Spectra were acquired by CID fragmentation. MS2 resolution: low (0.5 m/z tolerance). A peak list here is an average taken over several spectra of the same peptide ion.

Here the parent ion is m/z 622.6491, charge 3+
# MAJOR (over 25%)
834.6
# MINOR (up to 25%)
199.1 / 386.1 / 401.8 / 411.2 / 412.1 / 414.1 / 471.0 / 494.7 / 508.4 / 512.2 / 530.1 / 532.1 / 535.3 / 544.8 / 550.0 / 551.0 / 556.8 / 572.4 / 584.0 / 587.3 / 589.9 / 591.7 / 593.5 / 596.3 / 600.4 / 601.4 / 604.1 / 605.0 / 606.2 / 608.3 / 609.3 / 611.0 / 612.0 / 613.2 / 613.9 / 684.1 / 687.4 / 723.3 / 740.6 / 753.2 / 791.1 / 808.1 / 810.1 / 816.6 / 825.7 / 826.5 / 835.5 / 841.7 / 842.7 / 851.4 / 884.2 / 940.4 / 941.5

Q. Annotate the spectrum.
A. 608.3 y5, 494.7 y8(2+), 684.1 y11(2+), 740.6 y12(2+), 791.1 y13(2+), 834.6 y14(2+), 556.8 y14(3+), 884.2 y15(2+), 609.3 y5 iso1

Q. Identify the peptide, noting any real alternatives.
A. VVSTLHIQHQDWMSGK
Reliability: secure

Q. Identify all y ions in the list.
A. y5, y8, y11, y12, y13, y14 and y15.